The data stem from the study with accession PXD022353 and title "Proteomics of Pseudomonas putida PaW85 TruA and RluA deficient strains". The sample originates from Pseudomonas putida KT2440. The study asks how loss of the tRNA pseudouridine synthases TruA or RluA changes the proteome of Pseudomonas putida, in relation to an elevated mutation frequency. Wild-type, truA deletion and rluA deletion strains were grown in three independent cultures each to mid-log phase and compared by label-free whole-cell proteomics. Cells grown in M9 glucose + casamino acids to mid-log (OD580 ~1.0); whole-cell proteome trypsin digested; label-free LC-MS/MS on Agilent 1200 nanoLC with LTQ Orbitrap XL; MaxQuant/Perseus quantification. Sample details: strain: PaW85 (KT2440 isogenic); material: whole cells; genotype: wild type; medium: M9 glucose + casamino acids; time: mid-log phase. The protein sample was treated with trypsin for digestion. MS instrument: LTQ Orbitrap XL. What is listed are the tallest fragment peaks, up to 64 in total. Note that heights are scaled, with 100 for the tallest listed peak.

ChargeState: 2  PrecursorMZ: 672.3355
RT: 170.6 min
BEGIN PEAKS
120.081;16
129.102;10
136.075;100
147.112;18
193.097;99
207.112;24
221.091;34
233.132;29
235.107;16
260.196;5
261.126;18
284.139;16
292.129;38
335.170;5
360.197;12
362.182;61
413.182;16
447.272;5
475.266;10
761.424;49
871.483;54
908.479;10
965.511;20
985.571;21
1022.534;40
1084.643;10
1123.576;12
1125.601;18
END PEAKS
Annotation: 147.112 is y1, 260.196 is y2, 761.424 is y7, 908.479 is y8, 965.511 is y9, 1022.534 is y10, 1123.576 is y11, 221.091 is b2, 129.102 is y1-H2O, 193.097 is a2, 120.081 is F immonium, 136.075 is Y immonium
First choice: GYTGGFGAELMLK [99%]
PTMs: none
Share of listed intensity explained: 54%
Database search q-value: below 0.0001
Protein match: 3-hydroxyisobutyrate dehydrogenase (mmsB, Q88E02)
Protein positions: 233-245
Neutral mass: 1342.656 Da
Order not shown by the fragments: G1-Y2, G7-M11